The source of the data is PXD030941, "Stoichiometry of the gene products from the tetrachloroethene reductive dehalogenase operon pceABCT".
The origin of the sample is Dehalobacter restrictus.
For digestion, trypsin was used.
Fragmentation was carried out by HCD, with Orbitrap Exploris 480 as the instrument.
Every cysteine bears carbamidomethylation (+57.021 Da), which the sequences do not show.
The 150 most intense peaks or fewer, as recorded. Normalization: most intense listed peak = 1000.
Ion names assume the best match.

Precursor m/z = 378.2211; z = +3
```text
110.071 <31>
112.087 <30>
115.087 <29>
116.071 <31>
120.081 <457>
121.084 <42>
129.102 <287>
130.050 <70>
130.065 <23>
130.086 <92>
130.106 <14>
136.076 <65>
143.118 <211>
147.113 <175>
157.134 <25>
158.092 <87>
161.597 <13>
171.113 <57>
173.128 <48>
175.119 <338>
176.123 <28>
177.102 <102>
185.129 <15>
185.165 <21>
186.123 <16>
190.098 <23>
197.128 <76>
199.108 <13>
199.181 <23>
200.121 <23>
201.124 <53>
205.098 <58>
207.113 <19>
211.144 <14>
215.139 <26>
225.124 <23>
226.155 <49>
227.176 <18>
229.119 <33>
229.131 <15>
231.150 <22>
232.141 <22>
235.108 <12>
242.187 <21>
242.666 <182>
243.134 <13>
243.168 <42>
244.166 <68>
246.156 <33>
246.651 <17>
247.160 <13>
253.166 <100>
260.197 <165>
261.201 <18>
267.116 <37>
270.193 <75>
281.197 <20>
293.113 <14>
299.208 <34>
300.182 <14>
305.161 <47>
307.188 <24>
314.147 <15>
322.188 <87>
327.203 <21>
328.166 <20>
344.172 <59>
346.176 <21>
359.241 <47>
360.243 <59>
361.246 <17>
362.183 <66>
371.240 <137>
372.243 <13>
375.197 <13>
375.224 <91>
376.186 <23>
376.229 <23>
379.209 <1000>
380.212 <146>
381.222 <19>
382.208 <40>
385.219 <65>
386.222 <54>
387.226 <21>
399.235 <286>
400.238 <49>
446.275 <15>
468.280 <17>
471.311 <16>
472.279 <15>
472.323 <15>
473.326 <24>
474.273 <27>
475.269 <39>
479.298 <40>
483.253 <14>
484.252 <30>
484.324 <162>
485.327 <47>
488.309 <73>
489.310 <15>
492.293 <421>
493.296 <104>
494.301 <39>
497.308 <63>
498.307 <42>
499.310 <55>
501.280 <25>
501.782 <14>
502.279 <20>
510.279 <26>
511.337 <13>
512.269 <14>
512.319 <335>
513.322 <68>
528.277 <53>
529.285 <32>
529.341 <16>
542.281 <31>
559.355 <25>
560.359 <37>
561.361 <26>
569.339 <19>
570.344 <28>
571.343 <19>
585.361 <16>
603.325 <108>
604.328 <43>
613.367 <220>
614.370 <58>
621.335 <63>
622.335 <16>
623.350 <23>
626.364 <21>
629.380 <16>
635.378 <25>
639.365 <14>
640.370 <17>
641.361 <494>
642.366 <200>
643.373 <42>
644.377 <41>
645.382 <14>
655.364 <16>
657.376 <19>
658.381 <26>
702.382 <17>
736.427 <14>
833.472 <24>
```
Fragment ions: 175.119 y1+ +R, 322.188 y2+ +F, 161.597 y2++, 492.293 y4+ +LG, 246.651 y4++, 621.335 y5+ +E, 270.193 b2+ +LR, 399.235 b3+ +E, 200.121 b3++, 512.319 b4+ +L, 641.361 b5+ +E, 158.092 y1-NH3+, 305.161 y2-NH3+, 362.183 y3-NH3+, 475.269 y4-NH3+, 603.325 y5-H2O+, 501.280 y8-H2O++, 253.166 b2-NH3+, 381.222 b3-H2O+, 382.208 b3-NH3+, 623.350 b5-H2O+, 371.240 a3+, 484.324 a4+, 613.367 a5+, 143.118 internal LG-CO, 171.113 internal LG, 177.102 internal GF-CO, 205.098 internal GF, 215.139 internal EL-CO, 225.124 internal EL-H2O, 243.134 internal EL, 528.277 internal RELE, 112.087 imm R-NH3, 120.081 imm F, 121.084 imm F iso1, 176.123 y1+ iso1, 372.243 a3+ iso1, 400.238 b3+ iso1, 485.327 a4+ iso1, 493.296 y4+ iso1, 494.301 y4+ iso2, 501.782 y8-H2O++ iso1, 513.322 b4+ iso1, 529.285 internal RELE iso1, 604.328 y5-H2O+ iso1, 614.370 a5+ iso1, 622.335 y5+ iso1, 642.366 b5+ iso1, 643.373 b5+ iso2
Best hit: LRELELGFR
Confidence: 99%
Next best: none in contention
Elemental formula: C51H85N15O14 | Calculated mass: 1131.6400 Da | Precursor error: +1.3 ppm | Backbone bonds with an ion: 6 of 8 | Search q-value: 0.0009 | Protein: DNA-directed RNA polymerase subunit alpha (rpoA, A0A857DEH5) | Residues: 303-311 | Organism: Dehalobacter restrictus | Neutral mass: 1131.641 Da